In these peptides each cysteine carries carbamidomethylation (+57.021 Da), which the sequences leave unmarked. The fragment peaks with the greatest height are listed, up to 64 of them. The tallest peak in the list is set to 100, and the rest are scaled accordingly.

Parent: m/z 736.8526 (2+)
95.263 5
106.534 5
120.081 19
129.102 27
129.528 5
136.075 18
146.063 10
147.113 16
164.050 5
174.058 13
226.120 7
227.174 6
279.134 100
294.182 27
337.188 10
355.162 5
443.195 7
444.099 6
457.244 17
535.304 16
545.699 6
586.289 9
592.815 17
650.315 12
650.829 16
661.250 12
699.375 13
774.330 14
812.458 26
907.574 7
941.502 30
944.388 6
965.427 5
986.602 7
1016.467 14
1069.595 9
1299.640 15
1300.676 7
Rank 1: [Acetyl]-MDDKELIEYFK
Conf.: 99%
Modifications: acetylation on the N-terminus
Elemental formula: C67H101N13O22S
Mass error: +0.1 ppm
Share of listed intensity explained: 62%
Protein match: Translation initiation factor eIF2B subunit alpha (EIF2B1, Q14232)
Organism: Homo sapiens
Precursor neutral mass: 1471.691 Da
Interpreted peaks: immonium F (120.081), y1-H2O (129.102), immonium Y (136.075), a1 (146.063), y1 (147.113), b1 (174.058), internal-LI (227.174), y2 (294.182), y3 (457.244), y8++ (535.304), y4 (586.289), y9++ (592.815), y10++ (650.315), b5 (661.250), y5 (699.375), b6 (774.330), y6 (812.458), y7 (941.502), b8 (1016.467), y8 (1069.595), y10 (1299.640)

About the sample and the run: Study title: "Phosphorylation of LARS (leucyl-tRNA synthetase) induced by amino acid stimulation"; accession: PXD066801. Organism of origin: Homo sapiens. Conditions of this sample: strain: HEK293T; material: cells; genotype: overexpression of FLAG-tagged LARS; extract: anti-FLAG affinity purification, in-gel digest of LARS band. The digest was prepared with trypsin. Instrument = Orbitrap Eclipse.